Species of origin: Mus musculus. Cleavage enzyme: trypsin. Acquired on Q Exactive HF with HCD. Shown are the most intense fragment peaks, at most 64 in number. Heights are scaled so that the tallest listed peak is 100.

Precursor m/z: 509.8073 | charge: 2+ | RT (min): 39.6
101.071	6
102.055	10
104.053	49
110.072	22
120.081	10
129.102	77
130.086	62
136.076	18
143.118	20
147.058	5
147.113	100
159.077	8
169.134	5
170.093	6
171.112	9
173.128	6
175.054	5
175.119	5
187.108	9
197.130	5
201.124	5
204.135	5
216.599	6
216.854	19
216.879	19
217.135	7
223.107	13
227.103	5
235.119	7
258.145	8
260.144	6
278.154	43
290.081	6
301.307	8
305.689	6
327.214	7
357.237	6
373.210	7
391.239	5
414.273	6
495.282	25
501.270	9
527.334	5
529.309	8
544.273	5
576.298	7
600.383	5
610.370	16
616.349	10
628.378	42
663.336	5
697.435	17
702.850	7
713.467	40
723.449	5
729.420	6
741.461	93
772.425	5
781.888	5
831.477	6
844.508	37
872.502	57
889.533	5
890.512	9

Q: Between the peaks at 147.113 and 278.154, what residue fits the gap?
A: The spacing of 131.041 matches methionine (M), whose residue mass is 131.040.

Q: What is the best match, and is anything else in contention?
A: AVRVTTLMK (confidence 0.99)

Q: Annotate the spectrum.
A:
* 147.11 = y1
* 278.15 = y2
* 391.24 = y3
* 171.11 = b2
* 327.21 = b3
* 527.33 = b5
* 628.38 = b6
* 741.46 = b7
* 872.50 = b8
* 129.10 = y1-18
* 130.09 = y1-17
* 260.14 = y2-18
* 831.48 = y7-17
* 610.37 = b6-18
* 305.69 = b6-18^2
* 723.45 = b7-18
* 143.12 = a2
* 600.38 = a6
* 713.47 = a7
* 844.51 = a8
* 173.13 = VT-28 internal
* 201.12 = VT internal
* 104.05 = immonium M